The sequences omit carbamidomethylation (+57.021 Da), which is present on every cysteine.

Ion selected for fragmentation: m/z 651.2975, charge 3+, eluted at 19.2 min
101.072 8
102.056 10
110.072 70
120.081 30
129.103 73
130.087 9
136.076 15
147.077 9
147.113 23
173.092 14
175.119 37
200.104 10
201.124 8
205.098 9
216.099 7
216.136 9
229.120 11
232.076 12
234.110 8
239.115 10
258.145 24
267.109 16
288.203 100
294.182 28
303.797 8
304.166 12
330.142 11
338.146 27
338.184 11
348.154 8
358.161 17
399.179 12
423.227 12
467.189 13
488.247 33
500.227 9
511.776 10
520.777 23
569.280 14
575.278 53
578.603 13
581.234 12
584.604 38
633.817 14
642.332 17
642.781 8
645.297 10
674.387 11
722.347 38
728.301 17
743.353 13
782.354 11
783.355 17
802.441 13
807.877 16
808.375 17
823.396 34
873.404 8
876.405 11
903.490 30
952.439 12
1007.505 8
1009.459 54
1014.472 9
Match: AEHENFSKGETFSPSER
Posterior probability: 99%
Close rivals: none
Monoisotopic mass: 1950.8708 Da | Error: -0.1 ppm | Intensity explained: 48% | Precursor neutral mass: 1950.871 Da
Identified fragments: 102.056 -> imm(E), 110.072 -> imm(H), 120.081 -> imm(F), 173.092 -> a2, 175.119 -> y1, 216.136 -> internal-SK, 239.115 -> internal-EH-CO, 267.109 -> internal-EH, 338.146 -> b3, 467.189 -> b4, 488.247 -> y4, 569.280 -> y10^2, 575.278 -> y5, 581.234 -> b5, 584.604 -> y15^3, 645.297 -> prec-H2O^3, 722.347 -> y6, 728.301 -> b6, 743.353 -> y13^2, 807.877 -> y14^2, 808.375 -> y14^2 isotope, 823.396 -> y7, 876.405 -> y15^2, 952.439 -> y8, 1009.459 -> y9

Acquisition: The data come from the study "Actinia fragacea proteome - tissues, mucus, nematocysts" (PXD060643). Sample: Actinia fragacea. Experimental condition: extract: SDT buffer protein extract, trypsin digest. The protein sample was treated with trypsin for digestion. Acquisition details: instrument Q Exactive HF, fragmentation HCD.